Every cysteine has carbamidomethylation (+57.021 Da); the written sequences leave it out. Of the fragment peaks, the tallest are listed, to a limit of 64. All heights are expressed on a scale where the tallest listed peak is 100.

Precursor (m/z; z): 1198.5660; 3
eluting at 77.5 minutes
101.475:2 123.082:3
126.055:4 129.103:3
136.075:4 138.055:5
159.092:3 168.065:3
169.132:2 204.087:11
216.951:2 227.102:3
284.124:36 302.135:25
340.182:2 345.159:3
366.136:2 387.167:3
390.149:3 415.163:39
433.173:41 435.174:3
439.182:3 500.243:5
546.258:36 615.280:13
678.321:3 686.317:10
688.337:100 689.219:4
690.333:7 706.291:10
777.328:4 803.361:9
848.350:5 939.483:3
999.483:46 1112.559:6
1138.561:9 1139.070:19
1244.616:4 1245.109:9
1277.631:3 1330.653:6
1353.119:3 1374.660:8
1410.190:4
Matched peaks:
688.337 y7
803.361 y8 +D
999.483 y10 +PV
500.243 y10 2+
1112.559 y11 +L
1374.660 y13 +DF
1138.561 y20 2+
1244.616 y22 2+ +PD
302.135 b3 +(+27.99)-TAT
433.173 b4 +M
546.258 b5 +L
706.291 b6 +C
777.328 b7 +A
848.350 b8 +A
284.124 b3-H2O
415.163 b4-H2O
227.102 internal-PE
345.159 internal-LCA
439.182 internal-PDPE
159.092 Imm-W
1139.070 y20 2+ isotope
1245.109 y22 2+ isotope
Top hit: (+27.99)-TATMLCAASGNPDPEITWFKDFLPVDPSASNGR, 40%; else something unlisted, 60%
Observed mass: 3592.676 Da

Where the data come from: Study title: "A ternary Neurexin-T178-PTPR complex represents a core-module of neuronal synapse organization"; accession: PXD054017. Species listed for the study: Mus musculus and Rattus norvegicus. The peptides result from digestion with trypsin.